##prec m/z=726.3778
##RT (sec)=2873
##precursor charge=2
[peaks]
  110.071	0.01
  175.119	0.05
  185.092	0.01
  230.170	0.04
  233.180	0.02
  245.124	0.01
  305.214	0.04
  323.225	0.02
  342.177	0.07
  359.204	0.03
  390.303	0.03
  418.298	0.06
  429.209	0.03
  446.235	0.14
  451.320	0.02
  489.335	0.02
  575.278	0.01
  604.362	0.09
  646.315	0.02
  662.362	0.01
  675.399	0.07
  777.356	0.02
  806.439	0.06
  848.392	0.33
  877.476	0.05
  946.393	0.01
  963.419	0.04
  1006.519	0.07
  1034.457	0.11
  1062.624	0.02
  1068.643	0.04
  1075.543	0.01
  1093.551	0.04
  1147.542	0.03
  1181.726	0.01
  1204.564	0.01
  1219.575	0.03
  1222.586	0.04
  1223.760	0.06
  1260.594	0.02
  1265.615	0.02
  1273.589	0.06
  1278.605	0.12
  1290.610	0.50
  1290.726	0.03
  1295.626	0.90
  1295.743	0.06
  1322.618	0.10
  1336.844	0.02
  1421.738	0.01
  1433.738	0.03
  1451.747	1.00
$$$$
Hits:
#1 [TMTpro]-LADAMAESPSR [0.99]
Modified residues: a TMTpro tag on the N-terminus | Chemical formula: C54[13C]7H103N15[15N]2O21S | Monoisotopic mass: 1450.7411 Da | Precursor mass error: -0.0 ppm | Bond coverage: 9 of 10 | Neutral mass: 1450.741 Da
Peak annotations:
- parent, 1451.747
- y8, 848.392
- y4, 446.235
- y10, 1034.457
- b3, 604.362
- b7, 1006.519
- b4, 675.399
- y3-NH3, 342.177
- b1, 418.298
- b5, 806.439
- y1, 175.119
- b6, 877.476
- y9, 963.419
- cleaved tag, 305.214
- b8, 1093.551
- y3, 359.204
- a1, 390.303
- y4-NH3, 429.209
- b2, 489.335
- y7, 777.356
- y6, 646.315
- b8-H2O, 1075.543
- y5, 575.278
- y9-NH3, 946.393
- y2-NH3, 245.124

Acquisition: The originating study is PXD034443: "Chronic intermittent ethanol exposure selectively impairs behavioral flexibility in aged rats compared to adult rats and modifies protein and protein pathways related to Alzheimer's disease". Taxonomy: Rattus norvegicus. Experimental condition: material: hippocampus; time: young adult (8 weeks old at start); tmt mix: ethanol gavage and water gavage rats; fraction: 20. Digested with trypsin. The measurements were made on Q Exactive HF.